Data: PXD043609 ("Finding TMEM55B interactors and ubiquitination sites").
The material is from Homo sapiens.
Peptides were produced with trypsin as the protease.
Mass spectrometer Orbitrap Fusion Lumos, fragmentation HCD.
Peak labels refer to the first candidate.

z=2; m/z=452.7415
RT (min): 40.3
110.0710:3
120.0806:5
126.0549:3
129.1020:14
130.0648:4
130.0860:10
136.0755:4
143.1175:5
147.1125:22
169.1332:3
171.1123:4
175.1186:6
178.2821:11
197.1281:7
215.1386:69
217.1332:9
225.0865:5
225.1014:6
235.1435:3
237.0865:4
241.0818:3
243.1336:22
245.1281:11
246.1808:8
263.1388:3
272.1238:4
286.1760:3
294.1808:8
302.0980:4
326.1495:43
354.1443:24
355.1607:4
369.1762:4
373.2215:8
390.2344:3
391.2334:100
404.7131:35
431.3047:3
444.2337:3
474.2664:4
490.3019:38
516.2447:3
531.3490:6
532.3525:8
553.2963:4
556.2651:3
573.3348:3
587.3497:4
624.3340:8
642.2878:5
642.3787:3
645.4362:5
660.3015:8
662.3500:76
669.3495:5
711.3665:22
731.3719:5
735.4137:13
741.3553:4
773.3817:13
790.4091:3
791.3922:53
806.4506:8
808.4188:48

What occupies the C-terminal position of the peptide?
K, lysine.

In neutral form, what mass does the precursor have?
903.468 Da, which is the difference m/z − 1.00728 multiplied by 2.

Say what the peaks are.
y(1) 147.1125
y(2) 294.1808
y(3) 391.2334
y(4) 490.3019
y(6) 662.3500
y(7) 791.3922
b(2) 243.1336
y(1)-H2O 129.1020
y(1)-NH3 130.0860
y(3)-H2O 373.2215
y(7)-H2O 773.3817
a(2) 215.1386
int. VP-CO 169.1332
int. VP 197.1281
int. PF-CO 217.1332
int. PF 245.1281
int. GDV 272.1238
int. EGD 302.0980
int. GDVP 369.1762
imm(F) 120.0806

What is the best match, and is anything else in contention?
LEGDVPFK (99%)

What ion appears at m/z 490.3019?
The peak at m/z 490.3019 comes from y(4), that is, the last 4 residues (VPFK), charge 1+.

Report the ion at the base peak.
The ion y(3) gives the peak at m/z 391.2334; it corresponds to the last 3 residues (PFK), charge 1+.